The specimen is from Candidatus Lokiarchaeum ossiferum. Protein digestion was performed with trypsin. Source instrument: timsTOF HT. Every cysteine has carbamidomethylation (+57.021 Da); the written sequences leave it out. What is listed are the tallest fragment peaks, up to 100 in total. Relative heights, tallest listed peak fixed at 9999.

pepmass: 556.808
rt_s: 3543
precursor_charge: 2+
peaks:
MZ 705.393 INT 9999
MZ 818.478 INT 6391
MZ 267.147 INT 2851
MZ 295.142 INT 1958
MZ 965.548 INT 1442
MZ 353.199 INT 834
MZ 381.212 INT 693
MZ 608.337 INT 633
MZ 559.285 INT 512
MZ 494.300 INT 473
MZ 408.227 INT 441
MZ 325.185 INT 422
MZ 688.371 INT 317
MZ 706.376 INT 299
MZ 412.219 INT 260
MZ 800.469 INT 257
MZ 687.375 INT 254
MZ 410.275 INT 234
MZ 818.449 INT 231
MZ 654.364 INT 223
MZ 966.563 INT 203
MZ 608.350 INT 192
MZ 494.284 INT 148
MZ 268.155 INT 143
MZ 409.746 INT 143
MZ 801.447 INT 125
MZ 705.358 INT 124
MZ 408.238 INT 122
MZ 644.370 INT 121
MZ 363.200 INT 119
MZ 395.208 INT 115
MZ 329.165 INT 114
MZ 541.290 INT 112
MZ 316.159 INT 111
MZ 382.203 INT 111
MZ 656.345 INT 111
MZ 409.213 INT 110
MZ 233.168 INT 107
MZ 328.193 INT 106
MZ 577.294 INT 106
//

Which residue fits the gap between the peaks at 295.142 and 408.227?
The difference is 113.085, which corresponds to leucine or isoleucine (L/I), residue mass 113.084.

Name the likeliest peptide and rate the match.
FFLPNISFK [99%]

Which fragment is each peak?
a2 at 267.147 | b2 at 295.142 | internal-LPN at 325.185 | y6²⁺ at 353.199 | y3-H2O at 363.200 | y3 at 381.212 | b3 at 408.227 | y7²⁺ at 409.746 | internal-PNIS at 412.219 | y4 at 494.300 | internal-PNISF at 559.285 | y5 at 608.337 | y6-H2O at 687.375 | y6-NH3 at 688.371 | y6 at 705.393 | y7-H2O at 800.469 | y7-NH3 at 801.447 | y7 at 818.478 | y8 at 965.548

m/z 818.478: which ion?
m/z 818.478 is y7: the last 7 residues (LPNISFK), charge 1+.